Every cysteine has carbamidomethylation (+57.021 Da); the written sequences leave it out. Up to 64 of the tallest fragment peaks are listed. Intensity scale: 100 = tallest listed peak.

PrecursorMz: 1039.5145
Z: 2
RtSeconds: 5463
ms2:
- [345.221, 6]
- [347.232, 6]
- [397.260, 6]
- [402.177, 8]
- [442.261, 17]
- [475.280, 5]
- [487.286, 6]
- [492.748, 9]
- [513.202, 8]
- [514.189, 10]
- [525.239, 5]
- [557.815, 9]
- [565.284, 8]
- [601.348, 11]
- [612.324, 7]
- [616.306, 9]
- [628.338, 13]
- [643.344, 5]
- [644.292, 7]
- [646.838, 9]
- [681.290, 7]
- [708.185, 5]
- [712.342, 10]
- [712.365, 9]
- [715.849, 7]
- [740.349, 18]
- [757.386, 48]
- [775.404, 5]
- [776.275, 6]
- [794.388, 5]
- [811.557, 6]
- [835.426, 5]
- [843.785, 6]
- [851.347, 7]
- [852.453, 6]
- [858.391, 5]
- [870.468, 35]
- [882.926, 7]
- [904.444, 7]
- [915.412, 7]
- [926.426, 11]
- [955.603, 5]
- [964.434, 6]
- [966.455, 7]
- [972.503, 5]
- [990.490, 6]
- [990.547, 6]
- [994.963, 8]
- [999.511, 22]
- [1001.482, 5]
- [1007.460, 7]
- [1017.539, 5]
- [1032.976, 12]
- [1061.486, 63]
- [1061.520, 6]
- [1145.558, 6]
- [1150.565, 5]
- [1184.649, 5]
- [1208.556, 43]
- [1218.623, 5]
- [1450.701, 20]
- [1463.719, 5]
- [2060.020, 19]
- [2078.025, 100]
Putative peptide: ILTNWEIFPLDM[+15.9949]EDAVR
Estimated confidence: very strong, 99%
Close rivals: none close
Modified residues: oxidation on M12
Formula: C94H144N22O29S
Monoisotopic mass: 2077.0190 Da
Cleavages seen: 9 of 16
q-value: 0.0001
Organism: Bos taurus
Observed mass: 2077.014 Da
Interpreted peaks: 345.221 y3, 851.347 y7, 964.434 y8, 1061.486 y9, 1208.556 y10, 1450.701 y12, 926.426 y15 2+, 442.261 b4, 628.338 b5, 757.386 b6, 870.468 b7, 1017.539 b8, 740.349 b6-NH3, 852.453 b7-H2O, 999.511 b8-H2O, 2078.025 prec, 402.177 internal TNW

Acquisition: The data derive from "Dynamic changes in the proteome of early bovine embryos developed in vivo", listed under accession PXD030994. This one is from Bos taurus. The study follows proteome changes across preimplantation development of bovine embryos produced in vivo in superovulated, inseminated donor cows. Pools of embryos at successive stages (8-12 cell, morula, compact morula, blastocyst in these runs) were compared by label-free spectral counting, with pairwise comparisons between consecutive stages. Conditions of this sample: strain: Holstein (donor dams); material: pooled embryos; setting: developed in vivo; time: blastocyst. The proteins had been digested by trypsin. Spectra were acquired on timsTOF Pro.